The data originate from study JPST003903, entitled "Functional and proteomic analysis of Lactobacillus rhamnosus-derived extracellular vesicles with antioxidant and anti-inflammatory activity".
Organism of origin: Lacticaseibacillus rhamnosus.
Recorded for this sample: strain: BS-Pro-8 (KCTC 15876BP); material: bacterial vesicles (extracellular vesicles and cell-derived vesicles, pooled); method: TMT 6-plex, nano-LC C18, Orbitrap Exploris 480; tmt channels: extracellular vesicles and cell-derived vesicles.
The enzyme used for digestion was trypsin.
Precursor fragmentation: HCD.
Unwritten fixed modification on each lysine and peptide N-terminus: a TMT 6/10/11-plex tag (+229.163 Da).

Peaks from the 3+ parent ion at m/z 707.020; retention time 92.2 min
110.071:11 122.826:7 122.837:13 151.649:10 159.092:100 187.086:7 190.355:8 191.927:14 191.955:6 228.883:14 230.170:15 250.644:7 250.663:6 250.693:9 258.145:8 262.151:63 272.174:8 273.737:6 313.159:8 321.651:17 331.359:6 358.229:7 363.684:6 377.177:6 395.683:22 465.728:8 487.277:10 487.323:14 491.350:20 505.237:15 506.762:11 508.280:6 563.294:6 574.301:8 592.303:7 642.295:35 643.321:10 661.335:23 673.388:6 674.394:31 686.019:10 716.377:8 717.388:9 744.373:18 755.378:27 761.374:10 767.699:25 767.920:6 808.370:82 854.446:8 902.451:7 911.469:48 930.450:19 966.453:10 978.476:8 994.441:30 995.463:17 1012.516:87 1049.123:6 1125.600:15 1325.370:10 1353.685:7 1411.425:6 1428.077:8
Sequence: QESSM[Oxidation]WITGVIHQDSR
Certainty: high, 99%
Mods: oxidation on M5 | Molecular formula: C87[13C]4H144N25[15N]O30S | Theoretical neutral mass: 2118.0367 Da | Matched intensity: 63% | Cleavages seen: 13 of 15 | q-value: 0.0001 | Protein's organism: Lacticaseibacillus rhamnosus | Precursor neutral mass: 2118.038 Da | Order not shown by the fragments: E2-S3, S15-R16
Assignments: 159.092 W immonium, 1012.516 y9, 808.370 b5, 262.151 y2, 911.469 y8, 642.295 y5, 994.441 b6, 755.378 y6, 661.335 b4, 930.450 b6-CH4SO, 744.373 b5-CH4SO, 321.651 y5 2+, 505.237 y4, 1125.600 y10, 230.170 intact tag, 110.071 H immonium, 506.762 y9 2+, 643.321 b4-H2O, 966.453 a6, 854.446 y7, 574.301 b3, 258.145 int. TGV, 358.229 b1, 377.177 y3